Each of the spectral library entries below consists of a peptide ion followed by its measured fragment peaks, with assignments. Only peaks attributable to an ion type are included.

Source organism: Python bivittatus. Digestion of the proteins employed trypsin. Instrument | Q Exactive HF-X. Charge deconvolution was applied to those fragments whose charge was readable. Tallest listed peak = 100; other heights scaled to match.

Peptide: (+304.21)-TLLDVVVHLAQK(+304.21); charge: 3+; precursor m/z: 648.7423
110.072 100 immonium H
223.155 11 int HL-CO
229.118 5 int LD
237.134 8 int VH
251.150 14 int HL
305.214 10 cleaved tag
350.219 5 int VHL
406.262 6 b_1
451.320 39 y_1
519.346 11 b_2
562.352 10 y_2-NH3
579.378 24 y_2
632.431 9 b_3
650.415 80 y_3
747.457 90 b_4
763.499 48 y_4
846.525 84 b_5
900.558 44 y_5
945.593 85 b_6
999.627 10 y_6
1044.661 67 b_7
1181.718 44 b_8
1365.841 7 b_10
Match probability: 99%

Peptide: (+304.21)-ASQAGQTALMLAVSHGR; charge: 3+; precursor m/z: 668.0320
110.072 27 immonium H
175.119 11 y_1
186.087 11 int GQ
217.137 7 int LM-CO
232.140 9 y_2
245.132 6 int LM
257.124 6 int QAG
305.214 10 cleaved tag
369.199 9 y_3
376.251 13 b_1
456.231 26 y_4
463.284 10 b_2
555.300 35 y_5
573.331 19 b_3-H2O
591.342 62 b_3
626.337 68 y_6
662.379 70 b_4
719.400 53 b_5
739.421 72 y_7
847.459 26 b_6
870.462 78 y_8
930.496 100 b_7-H2O
948.507 50 b_7
983.545 52 y_9
1001.533 63 b_8-H2O
1019.544 26 b_8
1054.583 30 y_10
1114.613 6 b_9-H2O
1132.628 17 b_9
1155.630 21 y_11
Match probability: 99%

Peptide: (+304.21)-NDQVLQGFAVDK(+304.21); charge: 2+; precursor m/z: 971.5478
305.215 23 cleaved tag
419.258 12 b_1
451.320 61 y_1
534.285 36 b_2
566.347 27 y_2
662.343 34 b_3
665.416 15 y_3
733.416 11 a_4
736.453 18 y_4
761.412 42 b_4
874.496 36 b_5
883.522 9 y_5
940.543 37 y_6
1002.555 28 b_6
1051.576 13 y_7-NH3
1059.576 12 b_7
1068.601 12 y_7
1181.686 19 y_8
1206.645 16 b_8
1277.681 14 b_9
1376.751 10 b_10
1491.779 13 b_11
1942.092 100 precursor
Match probability: 99%

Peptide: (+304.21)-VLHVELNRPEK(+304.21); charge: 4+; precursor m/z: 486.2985
110.072 100 immonium H
209.140 4 int HV-CO
229.118 2 int VE
237.135 3 int HV
251.150 3 int LH
376.288 8 a_1
404.283 42 b_1
451.320 5 y_1
489.372 4 a_2
517.367 73 b_2
626.431 8 a_3
654.426 34 b_3
677.415 11 y_3
753.494 3 b_4
882.536 7 b_5
947.559 3 y_5
1060.643 12 y_6
1171.675 3 y_7-H2O
1189.686 37 y_7
1288.754 35 y_8
1425.813 14 y_9
1538.896 6 y_10
1942.172 5 precursor
Match probability: 99%